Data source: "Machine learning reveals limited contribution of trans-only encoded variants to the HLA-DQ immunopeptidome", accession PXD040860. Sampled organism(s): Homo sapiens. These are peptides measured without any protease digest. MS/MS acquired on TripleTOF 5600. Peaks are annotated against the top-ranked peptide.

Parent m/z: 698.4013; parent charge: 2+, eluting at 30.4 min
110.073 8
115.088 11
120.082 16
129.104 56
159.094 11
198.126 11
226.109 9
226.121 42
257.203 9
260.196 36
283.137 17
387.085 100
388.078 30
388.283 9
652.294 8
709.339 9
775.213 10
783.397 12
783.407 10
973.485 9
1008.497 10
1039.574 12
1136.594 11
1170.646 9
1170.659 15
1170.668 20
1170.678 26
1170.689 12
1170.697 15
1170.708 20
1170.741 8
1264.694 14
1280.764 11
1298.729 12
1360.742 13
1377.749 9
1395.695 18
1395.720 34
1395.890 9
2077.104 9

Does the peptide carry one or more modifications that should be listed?
No reportable modification.

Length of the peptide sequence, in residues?
It contains 12 residues.

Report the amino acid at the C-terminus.
That is leucine or isoleucine (L/I).

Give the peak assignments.
260.20 [y(2) +KL], 388.28 [y(3) +K], 1170.69 [y(10)], 1298.73 [y(11) +Q], 226.12 [b(2) +PQ], 283.14 [b(3) +G], 709.34 [b(7)], 1008.50 [b(9) +WL], 1136.59 [b(10) +K], 1264.69 [b(11) +K], 198.13 [a(2)], 159.09 [immonium W]

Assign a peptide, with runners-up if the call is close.
  PQGPSLEWLKKL (confident, 99%)

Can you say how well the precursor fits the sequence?
The calculated m/z is 698.4034, so the error is -3.0 ppm.

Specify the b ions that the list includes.
b2, b3, b7, b9, b10 and b11.

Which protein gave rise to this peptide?
NADH dehydrogenase [ubiquinone] 1 alpha subcomplex subunit 3 (NDUFA3, O95167), residues 73 to 84.

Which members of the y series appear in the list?
y2, y3, y10 and y11.